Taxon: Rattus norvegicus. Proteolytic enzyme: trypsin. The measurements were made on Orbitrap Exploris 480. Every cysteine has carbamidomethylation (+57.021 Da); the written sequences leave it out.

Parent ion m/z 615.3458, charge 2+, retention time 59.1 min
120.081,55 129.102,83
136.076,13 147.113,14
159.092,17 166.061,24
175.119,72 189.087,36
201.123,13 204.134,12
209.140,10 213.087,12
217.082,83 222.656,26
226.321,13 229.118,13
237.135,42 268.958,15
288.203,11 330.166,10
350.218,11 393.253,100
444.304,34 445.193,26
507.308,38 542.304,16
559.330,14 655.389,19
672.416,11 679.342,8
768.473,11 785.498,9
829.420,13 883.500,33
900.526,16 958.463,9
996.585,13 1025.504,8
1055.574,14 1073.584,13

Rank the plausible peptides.
SEIDLLDIRR (98%)

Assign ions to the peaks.
y1: 175.119
a2: 189.087
internal ID-CO: 201.123
b2: 217.082
internal ID: 229.118
b3: 330.166
y6++: 393.253
y3: 444.304
b4: 445.193
y8++: 507.308
y4-NH3: 542.304
y4: 559.330
y5-NH3: 655.389
y5: 672.416
y6-NH3: 768.473
y6: 785.498
y7-NH3: 883.500
y7: 900.526
y8-NH3: 996.585
b9: 1055.574

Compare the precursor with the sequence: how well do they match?
Calculated m/z 615.3461 implies an error of -0.4 ppm.

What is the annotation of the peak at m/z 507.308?
m/z 507.308: y8++, the last 8 residues (IDLLDIRR), charge 2+.